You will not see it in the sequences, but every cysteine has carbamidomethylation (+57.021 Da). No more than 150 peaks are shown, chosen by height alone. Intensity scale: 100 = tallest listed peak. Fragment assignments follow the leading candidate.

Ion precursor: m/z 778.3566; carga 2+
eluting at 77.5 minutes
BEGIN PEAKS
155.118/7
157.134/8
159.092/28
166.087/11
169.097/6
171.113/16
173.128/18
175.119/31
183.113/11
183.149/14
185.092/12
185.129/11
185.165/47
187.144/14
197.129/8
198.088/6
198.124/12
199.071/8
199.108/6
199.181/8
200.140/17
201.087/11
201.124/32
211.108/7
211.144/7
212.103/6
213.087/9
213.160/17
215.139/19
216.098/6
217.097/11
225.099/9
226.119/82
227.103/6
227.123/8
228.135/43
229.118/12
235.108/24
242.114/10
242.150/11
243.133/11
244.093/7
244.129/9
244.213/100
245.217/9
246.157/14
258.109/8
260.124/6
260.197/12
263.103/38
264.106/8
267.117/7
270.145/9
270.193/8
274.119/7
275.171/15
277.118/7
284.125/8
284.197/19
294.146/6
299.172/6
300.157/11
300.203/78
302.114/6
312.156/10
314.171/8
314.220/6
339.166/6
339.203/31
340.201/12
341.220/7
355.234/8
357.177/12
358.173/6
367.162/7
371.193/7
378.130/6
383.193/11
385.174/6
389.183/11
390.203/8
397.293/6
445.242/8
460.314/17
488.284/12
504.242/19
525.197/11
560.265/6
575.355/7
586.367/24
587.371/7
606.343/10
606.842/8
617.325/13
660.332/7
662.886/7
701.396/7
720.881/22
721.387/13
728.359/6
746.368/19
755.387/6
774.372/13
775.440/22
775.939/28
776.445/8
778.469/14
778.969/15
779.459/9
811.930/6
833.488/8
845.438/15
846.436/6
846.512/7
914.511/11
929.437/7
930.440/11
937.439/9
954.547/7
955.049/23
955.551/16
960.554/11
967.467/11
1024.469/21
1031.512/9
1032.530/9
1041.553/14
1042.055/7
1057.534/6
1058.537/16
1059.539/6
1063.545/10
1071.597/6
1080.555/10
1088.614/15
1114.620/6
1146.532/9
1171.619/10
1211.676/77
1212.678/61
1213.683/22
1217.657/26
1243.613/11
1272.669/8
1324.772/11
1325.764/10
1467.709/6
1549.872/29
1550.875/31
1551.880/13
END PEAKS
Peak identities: imm W (159.092), a2 (235.108), b2 (263.103), b2+i (264.106), y2 (275.171), y3 (390.203), y4 (504.242), b4 (525.197), y5 (617.325), y6-H2O (728.359), y6 (746.368), y7 (845.438), y7+i (846.436), y8 (1031.512), y9 (1146.532)
Match: FDFDWVEINDKQ [fairly high]
Modified residues: none
Precursor mass error: -0.3 ppm
Share of listed intensity explained: 11%
Backbone bonds with an ion: 9 of 11
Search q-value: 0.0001
Organism: Entamoeba histolytica
Neutral mass: 1554.699 Da
Probably mixed in: GLIAEVTVPQLPSLNVDSPVKR, 3+, precursor 778.11. Ions: b2 (171.113), y1 (175.119), b3 (284.197), b4 (355.234), y5 (586.367), y6 (701.396), y8 (914.511), y10 (1114.620), y11 (1211.676), y14 (1549.872)

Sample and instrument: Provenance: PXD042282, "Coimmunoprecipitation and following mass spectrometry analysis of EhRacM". Taxon: Entamoeba histolytica HM-1:IMSS. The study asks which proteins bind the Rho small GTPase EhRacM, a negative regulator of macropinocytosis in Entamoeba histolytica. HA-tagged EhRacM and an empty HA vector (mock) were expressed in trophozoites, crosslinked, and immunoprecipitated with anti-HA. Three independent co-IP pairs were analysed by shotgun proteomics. DSP crosslinking, anti-HA agarose immunoprecipitation, HA-peptide elution; SP3 cleanup, reduction/alkylation, on-bead trypsin digestion; nanoLC C18 reverse-phase, Orbitrap Fusion Lumos DDA with HCD; Mascot/Scaffold search. Peptides were produced with trypsin as the protease. MS instrument: Orbitrap Fusion Lumos.